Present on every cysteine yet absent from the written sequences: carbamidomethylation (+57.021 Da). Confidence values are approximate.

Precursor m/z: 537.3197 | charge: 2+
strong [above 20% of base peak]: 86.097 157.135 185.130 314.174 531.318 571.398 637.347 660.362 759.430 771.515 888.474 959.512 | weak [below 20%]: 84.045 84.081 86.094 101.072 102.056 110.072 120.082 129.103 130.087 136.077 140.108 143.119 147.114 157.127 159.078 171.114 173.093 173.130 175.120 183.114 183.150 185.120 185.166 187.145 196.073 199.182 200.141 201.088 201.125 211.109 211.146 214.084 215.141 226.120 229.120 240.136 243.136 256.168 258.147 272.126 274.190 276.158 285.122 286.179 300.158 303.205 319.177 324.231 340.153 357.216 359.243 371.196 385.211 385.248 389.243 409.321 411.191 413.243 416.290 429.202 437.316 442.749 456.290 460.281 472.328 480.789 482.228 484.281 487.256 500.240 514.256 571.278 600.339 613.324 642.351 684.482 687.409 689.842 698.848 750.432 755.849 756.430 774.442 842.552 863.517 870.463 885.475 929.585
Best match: GSSASLVLK[+56.0262]R (likely)
Fragment ions:
175.120	y1
359.243	y2
472.328	y3
571.398	y4
684.482	y5
771.515	y6
842.552	y7
929.585	y8
456.290	y8-H2O^2+
214.084	b3-H2O
285.122	b4-H2O
86.097	immonium L/I

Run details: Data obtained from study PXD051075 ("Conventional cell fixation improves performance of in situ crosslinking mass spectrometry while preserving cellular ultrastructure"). The study's record names Escherichia coli and Homo sapiens. enzyme=trypsin. Spectra were acquired by HCD fragmentation; the instrument was Orbitrap Eclipse.